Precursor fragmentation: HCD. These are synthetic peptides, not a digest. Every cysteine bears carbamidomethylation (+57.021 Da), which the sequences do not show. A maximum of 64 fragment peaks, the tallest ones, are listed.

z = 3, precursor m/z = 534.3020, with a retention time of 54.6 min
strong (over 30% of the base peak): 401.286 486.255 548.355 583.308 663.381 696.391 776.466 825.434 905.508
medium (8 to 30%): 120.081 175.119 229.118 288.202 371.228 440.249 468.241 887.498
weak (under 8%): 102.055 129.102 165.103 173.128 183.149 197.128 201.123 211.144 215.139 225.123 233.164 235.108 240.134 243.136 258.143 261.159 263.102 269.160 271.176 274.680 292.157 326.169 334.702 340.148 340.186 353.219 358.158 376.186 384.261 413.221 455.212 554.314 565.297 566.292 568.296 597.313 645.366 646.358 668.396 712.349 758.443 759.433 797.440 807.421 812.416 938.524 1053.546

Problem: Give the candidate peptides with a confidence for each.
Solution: KEIDPLELDFLLR [99%]

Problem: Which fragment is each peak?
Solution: 102.055: Imm-E | 120.081: Imm-F | 175.119: y1 | 183.149: int(PL-CO) | 201.123: int(ID-CO) | 211.144: int(PL) | 215.139: int(EI-CO) | 225.123: int(EI-H2O) | 229.118: int(ID) | 233.164: int(FL-CO) | 235.108: int(DF-CO) | 240.134: b2-H2O | 243.136: int(EI) | 258.143: b2 | 261.159: int(FL) | 263.102: int(DF) | 271.176: y2-NH3 | 274.680: y4++ | 288.202: y2 | 292.157: b5++ | 326.169: int(IDP) | 340.148: int(EID-H2O) | 340.186: b6-NH3++ | 353.219: b3-H2O | 358.158: int(EID) | 371.228: b3 | 376.186: int(LDF) | 384.261: y3-NH3 | 401.286: y3 | 413.221: b7++ | 455.212: int(EIDP) | 468.241: b4-H2O | 486.255: b4 | 548.355: y4 | 565.297: b5-H2O | 568.296: int(PLELD) | 583.308: b5 | 645.366: y5-H2O | 646.358: y5-NH3 | 663.381: y5 | 668.396: a6 | 696.391: b6 | 759.433: y6-NH3 | 776.466: y6 | 797.440: a7 | 807.421: b7-H2O | 825.434: b7 | 887.498: y7-H2O | 905.508: y7 | 938.524: b8 | 1053.546: b9

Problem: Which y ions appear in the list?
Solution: y1, y2, y3, y4, y5, y6 and y7.

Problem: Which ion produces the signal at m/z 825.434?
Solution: That peak, m/z 825.434, is b7: the first 7 residues (KEIDPLE), charge 1+.

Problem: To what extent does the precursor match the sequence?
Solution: Using the theoretical m/z of 534.3030, one obtains an error of -1.9 ppm.

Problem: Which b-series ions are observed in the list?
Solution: b2, b3, b4, b5, b6, b7, b8 and b9.